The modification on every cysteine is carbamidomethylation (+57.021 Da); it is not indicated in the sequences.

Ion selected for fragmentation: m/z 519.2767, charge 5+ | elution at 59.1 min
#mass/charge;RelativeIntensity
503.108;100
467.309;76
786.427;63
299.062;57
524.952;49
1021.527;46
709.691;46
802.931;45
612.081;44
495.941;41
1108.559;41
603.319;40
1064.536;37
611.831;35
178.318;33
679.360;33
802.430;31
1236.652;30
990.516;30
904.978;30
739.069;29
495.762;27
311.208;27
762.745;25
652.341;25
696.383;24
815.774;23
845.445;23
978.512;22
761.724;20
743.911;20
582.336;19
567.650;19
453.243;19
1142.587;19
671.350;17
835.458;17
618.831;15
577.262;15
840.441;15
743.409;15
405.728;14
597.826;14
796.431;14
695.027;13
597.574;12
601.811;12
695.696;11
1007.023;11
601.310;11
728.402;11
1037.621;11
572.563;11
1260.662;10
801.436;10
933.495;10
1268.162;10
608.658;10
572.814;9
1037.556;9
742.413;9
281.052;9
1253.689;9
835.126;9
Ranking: {"VPPRDGFFGNPRKSKLICQATGF": "99%"}
PTMs: only the fixed ones
Precursor error: +1.5 ppm
Intensity explained: 59%
Bonds covered: 16 of 22
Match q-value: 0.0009
Measured neutral mass: 2591.347 Da
Order taken from the database: V1-P3, N10-P11, L16-C18, G22-F23
Marked peaks:
mz,ion
608.658,y_16+++
1021.527,z_9
1108.559,z_10
1236.652,z_11
618.831,z_11++
802.430,z_14++
603.319,z_16+++
652.341,z_17+++
671.350,z_18+++
709.691,z_19+++
761.724,z_20+++
311.208,c_3
467.309,c_4
582.336,c_5
786.427,c_7
933.495,c_8
990.516,c_9
495.762,c_9++
601.310,c_11++
679.360,c_12++
453.243,c_12+++
743.409,c_13++
495.941,c_13+++
524.952,c_14+++
567.650,c_15+++
696.383,c_18+++
739.069,c_19+++
762.745,c_20+++
796.431,c_21+++
801.436,y_14-H2O++
601.811,c_11++ M+1
743.911,c_13++ M+1
802.931,z_14++ M+1

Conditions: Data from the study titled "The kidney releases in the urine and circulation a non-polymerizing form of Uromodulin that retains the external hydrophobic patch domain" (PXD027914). Material from Homo sapiens was analysed. Proteins were proteolysed with chymotrypsin. The method of fragmentation was EThcD.